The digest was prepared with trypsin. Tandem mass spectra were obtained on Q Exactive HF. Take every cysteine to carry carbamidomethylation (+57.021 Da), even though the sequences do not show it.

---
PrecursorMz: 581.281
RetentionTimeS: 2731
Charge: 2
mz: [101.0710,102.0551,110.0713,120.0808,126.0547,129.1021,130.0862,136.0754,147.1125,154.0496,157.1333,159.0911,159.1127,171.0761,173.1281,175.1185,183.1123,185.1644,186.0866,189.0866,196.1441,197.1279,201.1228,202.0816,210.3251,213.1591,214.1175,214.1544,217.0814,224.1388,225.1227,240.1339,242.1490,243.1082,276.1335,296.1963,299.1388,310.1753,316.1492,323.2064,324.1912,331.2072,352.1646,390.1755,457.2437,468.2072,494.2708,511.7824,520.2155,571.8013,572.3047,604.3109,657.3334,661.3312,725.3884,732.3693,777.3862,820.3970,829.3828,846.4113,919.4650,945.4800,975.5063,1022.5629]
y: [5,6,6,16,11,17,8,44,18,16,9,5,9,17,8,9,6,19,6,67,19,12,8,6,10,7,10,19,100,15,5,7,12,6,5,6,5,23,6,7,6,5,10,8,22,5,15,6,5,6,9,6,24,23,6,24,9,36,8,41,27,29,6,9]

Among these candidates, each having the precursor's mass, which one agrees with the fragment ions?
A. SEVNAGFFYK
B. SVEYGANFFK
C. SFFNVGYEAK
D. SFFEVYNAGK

(A)
Matched b and y ions by option: 10 for A, 3 for B, 1 for C and 1 for D.

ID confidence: 0.99
Fragment annotation:
m/z 217.08: b2+
m/z 189.09: a2+
m/z 136.08: immonium Y
m/z 846.41: y7+
m/z 945.48: y8+
m/z 732.37: y6+
m/z 661.33: y5+
m/z 310.18: y2+
m/z 457.24: y3+
m/z 147.11: y1+
m/z 129.10: y1-H2O+
m/z 120.08: immonium F
m/z 352.16: GFF internal
m/z 214.12: VN internal
m/z 829.38: y7-NH3+
m/z 390.18: NAGF internal
m/z 130.09: y1-NH3+
m/z 316.15: b3+
m/z 102.06: immonium E
m/z 186.09: NA internal
m/z 243.11: NAG internal
m/z 604.31: y4+
m/z 276.13: AGF internal
Probably co-isolated: QLVYYYGVR, 2+, precursor 580.81. Ions: y1+ 175.12, b2+ 242.15, y3+ 331.21, y4+ 494.27, y5+ 657.33, y6+ 820.40, y7+ 919.47